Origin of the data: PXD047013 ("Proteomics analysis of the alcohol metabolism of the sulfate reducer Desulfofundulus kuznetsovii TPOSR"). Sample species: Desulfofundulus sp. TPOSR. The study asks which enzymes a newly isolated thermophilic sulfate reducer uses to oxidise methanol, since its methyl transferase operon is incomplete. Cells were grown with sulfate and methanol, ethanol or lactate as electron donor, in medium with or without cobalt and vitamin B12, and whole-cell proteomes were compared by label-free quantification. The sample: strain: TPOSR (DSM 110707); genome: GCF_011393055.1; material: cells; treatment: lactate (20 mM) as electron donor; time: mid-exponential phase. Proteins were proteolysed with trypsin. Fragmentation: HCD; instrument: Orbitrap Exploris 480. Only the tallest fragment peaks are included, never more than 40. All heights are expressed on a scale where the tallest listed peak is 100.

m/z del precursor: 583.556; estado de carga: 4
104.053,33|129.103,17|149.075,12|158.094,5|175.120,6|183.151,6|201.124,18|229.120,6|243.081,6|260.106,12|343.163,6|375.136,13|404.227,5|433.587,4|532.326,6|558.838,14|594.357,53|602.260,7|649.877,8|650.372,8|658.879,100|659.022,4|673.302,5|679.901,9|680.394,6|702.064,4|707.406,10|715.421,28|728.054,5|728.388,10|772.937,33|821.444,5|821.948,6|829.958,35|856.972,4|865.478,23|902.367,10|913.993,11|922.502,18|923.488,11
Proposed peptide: MQDLNANDIEAAIRMIKGTAR
Est. probability: 0.99
Mods: none
Bond coverage: 13 of 20
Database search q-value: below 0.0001
Source protein: Large ribosomal subunit protein uL11 (rplK, A0A1M6LZB5)
Location: 113-133
Observed mass: 2330.195 Da
Residues the ladder does not order: M1-Q2, A12-I16, G18-A20
Labelled peaks: 175.120 (y1); 404.227 (y4); 532.326 (y5); 558.838 (y10++); 594.357 (y11++); 658.879 (y12++); 715.421 (y13++); 772.937 (y14++); 829.958 (y15++); 865.478 (y16++); 922.502 (y17++); 260.106 (b2); 375.136 (b3); 602.260 (b5); 673.302 (b6); 902.367 (b8); 158.094 (y1-NH3); 649.877 (y12-H2O++); 650.372 (y12-NH3++); 821.444 (y15-NH3++); 856.972 (y16-NH3++); 913.993 (y17-NH3++); 243.081 (b2-NH3); 201.124 (int(DL-CO)); 229.120 (int(DL)); 343.163 (int(DLN)); 104.053 (imm. M); 821.948 (y15-NH3++ M+1)